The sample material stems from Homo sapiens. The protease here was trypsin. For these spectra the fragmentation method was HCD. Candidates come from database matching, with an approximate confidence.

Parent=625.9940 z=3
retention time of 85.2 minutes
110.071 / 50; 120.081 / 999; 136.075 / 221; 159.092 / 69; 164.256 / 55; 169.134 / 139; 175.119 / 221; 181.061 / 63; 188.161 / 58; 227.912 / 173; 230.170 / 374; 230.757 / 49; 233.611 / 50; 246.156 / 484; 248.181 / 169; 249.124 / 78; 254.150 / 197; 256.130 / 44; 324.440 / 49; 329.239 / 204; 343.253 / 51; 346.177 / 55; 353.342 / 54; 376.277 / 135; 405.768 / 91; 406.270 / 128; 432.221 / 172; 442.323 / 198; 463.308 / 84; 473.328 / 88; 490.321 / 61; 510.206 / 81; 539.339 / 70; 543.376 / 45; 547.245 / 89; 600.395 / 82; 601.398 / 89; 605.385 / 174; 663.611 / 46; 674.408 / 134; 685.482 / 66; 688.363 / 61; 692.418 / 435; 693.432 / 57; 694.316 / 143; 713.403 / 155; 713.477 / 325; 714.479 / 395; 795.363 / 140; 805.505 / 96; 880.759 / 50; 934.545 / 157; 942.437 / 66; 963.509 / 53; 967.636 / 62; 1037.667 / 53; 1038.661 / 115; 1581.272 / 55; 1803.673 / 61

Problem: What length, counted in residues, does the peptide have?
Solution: It contains 14 residues.

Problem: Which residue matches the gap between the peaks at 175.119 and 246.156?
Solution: For a gap of 71.037, the match is alanine (A), with residue mass 71.037.

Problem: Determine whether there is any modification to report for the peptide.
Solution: Yes. On the peptide: a TMT 6/10/11-plex tag on the N-terminus.

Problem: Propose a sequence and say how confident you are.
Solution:
1) (+229.16)-VLYSLEFTFDADAR [0.99]

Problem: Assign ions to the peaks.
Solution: 120.081 -> immonium F, 136.075 -> immonium Y, 175.119 -> y(1), 230.170 -> intact tag, 246.156 -> y(2), 249.124 -> internal-FT, 329.239 -> b(1), 432.221 -> y(4), 442.323 -> b(2), 547.245 -> y(5), 605.385 -> b(3), 674.408 -> b(4)-H2O, 692.418 -> b(4), 694.316 -> y(6), 795.363 -> y(7), 805.505 -> b(5), 934.545 -> b(6), 942.437 -> y(8)